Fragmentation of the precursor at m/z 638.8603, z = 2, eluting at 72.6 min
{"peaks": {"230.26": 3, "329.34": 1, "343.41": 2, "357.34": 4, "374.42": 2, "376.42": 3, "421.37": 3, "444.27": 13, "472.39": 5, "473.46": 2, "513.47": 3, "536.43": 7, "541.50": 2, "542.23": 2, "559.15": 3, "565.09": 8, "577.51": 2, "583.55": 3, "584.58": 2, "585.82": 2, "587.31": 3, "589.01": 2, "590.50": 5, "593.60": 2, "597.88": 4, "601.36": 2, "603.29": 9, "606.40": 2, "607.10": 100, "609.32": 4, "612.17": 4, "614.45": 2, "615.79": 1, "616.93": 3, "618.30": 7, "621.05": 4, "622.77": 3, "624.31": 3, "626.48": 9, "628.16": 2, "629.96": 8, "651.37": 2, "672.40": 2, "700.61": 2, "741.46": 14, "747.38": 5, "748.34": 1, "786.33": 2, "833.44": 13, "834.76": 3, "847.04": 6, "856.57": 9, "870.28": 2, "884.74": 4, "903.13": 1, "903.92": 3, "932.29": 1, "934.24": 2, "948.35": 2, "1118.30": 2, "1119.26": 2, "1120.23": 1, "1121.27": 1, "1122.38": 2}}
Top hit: (+229.16)-IGLIN(+0.98)DM(+15.99)VR (prob. 50%)
Precursor neutral mass: 1275.706 Da
Ion assignments:
421.37	y3
536.43	y4
513.47	b3
626.48	b4
741.46	b5
856.57	b6
747.38	y6-NH3
629.96	prec-H2O(2+)
748.34	y6-NH3 isotope

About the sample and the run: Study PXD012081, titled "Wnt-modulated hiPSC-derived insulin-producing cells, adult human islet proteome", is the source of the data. The sample originates from Homo sapiens. Sample details: run type: fraction series; material: hiPSC-derived pancreatic endocrine cells and adult pancreatic islets (mixed in TMT pool); extract: basic pH reversed-phase peptide fraction. Protease for the digest: trypsin. Spectra were acquired by CID fragmentation; the instrument was Orbitrap Fusion. Fragment m/z values are accurate only to about 0.5.